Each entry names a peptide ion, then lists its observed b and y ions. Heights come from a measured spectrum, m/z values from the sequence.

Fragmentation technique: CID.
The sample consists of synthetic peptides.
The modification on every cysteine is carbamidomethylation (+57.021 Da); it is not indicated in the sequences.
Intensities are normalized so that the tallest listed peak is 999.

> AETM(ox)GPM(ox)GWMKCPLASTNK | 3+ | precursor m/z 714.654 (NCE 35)
201.0870	7	b2
225.1214	59	y4++
260.6399	18	y5++
261.1557	10	y2
302.1347	70	b3
317.1819	5	y6++
362.2034	30	y3
365.7083	88	y7++
449.1701	95	b4
449.2354	95	y4
506.1915	55	b5
509.7711	98	y9++
520.2725	152	y5
575.2914	78	y10++
603.2443	30	b6
626.7616	131	b11++
633.3566	90	y6
668.3311	52	y11++
706.7769	470	b12++
730.4094	453	y7
750.2797	23	b7
755.3033	36	b13++
770.3594	105	y13++
807.3011	781	b8
818.8859	152	y14++
847.3639	999	b15++
847.3966	999	y15++
890.4400	170	y8
920.9143	479	y16++
941.4037	139	b17++
971.4381	970	y17++
993.3805	6	b9
998.4252	39	b18++
1018.5350	45	y9
1124.4209	29	b10
1252.5159	10	b11
1412.5465	10	b12

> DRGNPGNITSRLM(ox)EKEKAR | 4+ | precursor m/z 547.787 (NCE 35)
165.0820	1	b3++
168.4361	1	y4+++
175.1190	23	y1
211.1344	4	y5+++
222.1035	4	b4++
246.1561	15	y2
252.1505	8	y4++
254.1486	4	y6+++
270.6299	21	b5++
272.1353	11	b2
299.1406	68	b6++
303.1604	6	y7+++
316.1979	65	y5++
329.1568	22	b3
356.1621	88	b7++
374.2510	58	y3
380.7192	7	y6++
390.1988	31	b11+++
392.8888	9	y9+++
412.7041	90	b8++
427.8935	11	b12+++
443.1997	235	b4
455.5820	107	y11+++
463.2279	38	b9++
493.2767	120	y12+++
503.2936	246	y4
510.7790	157	y8++
519.9194	999	b14+++
550.2982	7	y14+++
562.6178	26	b15+++
582.6490	59	y15+++
584.7945	37	b11++
588.8295	26	y9++
597.2739	117	b6
605.6320	58	b16+++
620.6634	38	y16+++
631.3886	49	y5
632.3455	127	y10++
641.3365	50	b12++
648.3303	48	b17+++
672.0093	37	b18+++
682.8694	980	y11++
691.7042	45	y18+++
711.3169	276	b7
714.8542	29	b13++
739.4114	326	y12++
760.4312	16	y6
779.3755	72	b14++
796.4329	277	y13++
824.4009	31	b8
843.4230	28	b15++
873.4700	6	y15++
907.4666	6	y7
925.4486	4	b9
930.4915	2	y16++
1007.5104	1	b18++
1012.4807	1	b10
1020.5507	2	y8
1037.0527	1	y18++
1168.5818	1	b11
1176.6517	1	y9
1428.7012	1	b13
1477.8156	1	y12

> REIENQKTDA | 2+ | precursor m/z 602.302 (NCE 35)
205.0819	22	y2
286.1510	62	b2
306.1296	53	y3
321.6639	15	b5++
385.6932	5	b6++
399.2350	120	b3
403.1880	3	y7++
434.2245	116	y4
449.7407	43	b7++
500.2645	541	b8++
528.2776	255	b4
557.7780	999	b9++
562.2831	46	y5
642.3206	128	b5
676.3260	48	y6
770.3792	469	b6
805.3687	15	y7
898.4741	520	b7
918.4527	4	y8
999.5218	5	b8
1047.4952	13	y9

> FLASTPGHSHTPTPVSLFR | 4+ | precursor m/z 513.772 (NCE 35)
161.5973	1	y2++
175.1190	7	y1
218.1394	3	y3++
261.1598	113	b2
311.1896	2	y5++
322.1874	17	y2
332.1969	16	b3
345.8384	1	b10+++
359.7159	80	y6++
385.5487	12	y10+++
406.2085	23	b8++
410.2398	6	y7++
414.5594	12	y11+++
419.2289	5	b4
435.2714	30	y3
445.5544	61	b13+++
449.7245	11	b9++
458.7662	31	y8++
477.9054	19	b14+++
479.2529	10	y13+++
511.6038	1	y14+++
518.2540	3	b10++
520.2766	1	b5
522.3035	92	y4
545.2864	20	y15+++
568.7778	14	b11++
574.2971	40	y16+++
577.6335	14	b17+++
577.8195	5	y10++
597.9761	999	y17+++
617.3042	15	b12++
617.3293	15	b6
621.3355	21	y11++
621.3719	21	y5
626.6563	12	b18+++
635.6708	90	y18+++
667.8280	103	b13++
674.3508	1	b7
689.8649	2	y12++
718.3757	49	y13++
718.4246	49	y6
765.8886	18	b15++
766.9020	32	y14++
809.4046	11	b16++
811.4097	7	b8
817.4259	3	y15++
819.4723	2	y7
860.9419	4	y16++
896.4604	1	y17++
898.4418	1	b9
916.5251	8	y8
1035.5006	1	b10
1136.5483	1	b11

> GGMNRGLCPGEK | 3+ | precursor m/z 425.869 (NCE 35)
138.5813	1	y2++
147.1128	18	y1
215.6185	1	y4++
258.6210	57	b5++
276.1554	20	y2
287.1317	45	b6++
295.6338	5	y5++
333.1768	70	y3
360.1336	34	b4
380.6866	13	y7++
423.6891	1	b8++
430.2296	984	y4
472.2155	13	b9++
500.7262	20	b10++
515.7585	999	y9++
565.2475	45	b11++
573.2562	104	b6
581.2788	788	y10++
590.2603	669	y5
609.7896	461	y11++
686.3403	133	b7
703.3444	30	y6
760.3658	44	y7
846.3709	53	b8
943.4236	1	b9
1030.5099	1	y9

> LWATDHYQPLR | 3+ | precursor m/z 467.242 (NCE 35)
175.1190	3	y1
193.1315	1	y3++
257.1608	1	y4++
288.2030	6	y2
300.1707	142	b2
338.6925	6	y5++
362.6743	5	b6++
371.2078	10	b3
385.2558	20	y3
407.2219	17	y6++
444.2060	4	b7++
472.2554	7	b4
508.2352	6	b8++
513.3143	9	y4
550.7778	999	y9++
587.2824	8	b5
613.3036	1	b10++
643.8174	166	y10++
676.3777	9	y5
724.3413	3	b6
813.4366	1	y6
887.4046	1	b7
928.4636	1	y7
1015.4632	1	b8
1029.5112	1	y8
1100.5483	1	y9
1112.5160	1	b9

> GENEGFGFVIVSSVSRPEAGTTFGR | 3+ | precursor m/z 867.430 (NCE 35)
301.1143	48	b3
355.1850	5	y7++
379.2088	5	y3
430.1569	110	b4
468.2327	13	y9++
480.2565	11	y4
487.1783	62	b5
546.2833	229	y10++
581.3042	67	y5
589.7993	185	y11++
634.2467	192	b6
638.3256	57	y6
639.3335	97	y12++
682.8495	320	y13++
691.2682	53	b7
709.3628	50	y7
726.3655	657	y14++
775.8997	630	y15++
833.4152	341	b16++
838.3366	111	b8
838.4053	111	y8
881.9416	999	b17++
881.9760	999	y17++
935.4581	357	y9
937.4050	121	b9
946.4629	24	b18++
981.9814	11	b19++
1050.4891	115	b10
1091.5592	11	y10
1111.5398	4	b22++
1149.5575	112	b11
1178.5913	15	y11
1185.0741	10	b23++
1213.5848	9	b24++
1236.5895	53	b12
1277.6597	6	y12
1323.6216	10	b13
1364.6917	2	y13
1422.6899	7	b14
1509.7220	41	b15
1665.8231	10	b16

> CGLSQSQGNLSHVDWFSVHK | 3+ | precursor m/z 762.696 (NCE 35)
218.0594	21	b2
284.1717	70	y2
309.1739	16	y5++
331.1435	244	b3
383.2401	16	y3
402.2136	28	y6++
418.1755	72	b4
459.7271	15	y7++
470.2722	52	y4
509.2613	40	y8++
546.2341	102	b5
577.7907	119	y9++
617.3406	118	y5
621.3067	83	y10++
633.2661	125	b6
635.2856	88	b12++
677.8488	86	y11++
684.8199	58	b13++
742.3334	161	b14++
763.3810	7	y13++
803.4199	164	y6
827.4102	137	y14++
835.3730	23	b15++
870.9263	636	y15++
918.4468	165	y7
932.3890	28	b9
934.9556	283	y16++
952.4232	72	b17++
978.4716	999	y17++
1017.5153	67	y8
1035.0135	215	y18++
1063.5243	88	y19++
1132.5051	18	b11
1154.5741	65	y9
1241.6062	16	y10
1354.6902	7	y11
1368.6324	10	b13
1525.7546	6	y13
1740.8452	3	y15